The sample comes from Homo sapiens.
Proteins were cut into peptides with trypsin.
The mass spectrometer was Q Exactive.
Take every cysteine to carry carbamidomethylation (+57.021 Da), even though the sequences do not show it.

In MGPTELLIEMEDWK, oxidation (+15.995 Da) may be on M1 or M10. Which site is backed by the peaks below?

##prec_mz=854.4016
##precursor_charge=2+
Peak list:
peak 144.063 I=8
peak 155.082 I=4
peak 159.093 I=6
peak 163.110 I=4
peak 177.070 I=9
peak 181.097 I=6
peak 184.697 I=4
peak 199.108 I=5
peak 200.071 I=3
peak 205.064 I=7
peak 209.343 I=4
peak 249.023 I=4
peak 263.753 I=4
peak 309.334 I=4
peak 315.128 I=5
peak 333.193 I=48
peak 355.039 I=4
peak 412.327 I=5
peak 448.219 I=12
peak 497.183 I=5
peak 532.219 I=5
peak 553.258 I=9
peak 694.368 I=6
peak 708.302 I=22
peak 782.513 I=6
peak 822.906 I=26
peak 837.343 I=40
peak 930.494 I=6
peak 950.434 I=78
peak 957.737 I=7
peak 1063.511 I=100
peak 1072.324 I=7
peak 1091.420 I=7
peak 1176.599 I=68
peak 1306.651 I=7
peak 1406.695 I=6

M1, not M10, is consistent with y7 at 950.434, y8 at 1063.511 and y9 at 1176.599. The site is M1: M[Oxidation]GPTELLIEMEDWK.

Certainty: 99%
Peaks accounted for: GP internal (155.082) | Imm-W (159.093) | a2 (177.070) | PT-H2O internal (181.097) | PT internal (199.108) | b2 (205.064) | y2 (333.193) | y3 (448.219) | y5 (708.302) | y6 (837.343) | y7 (950.434) | y8 (1063.511) | y9 (1176.599) | y11 (1406.695)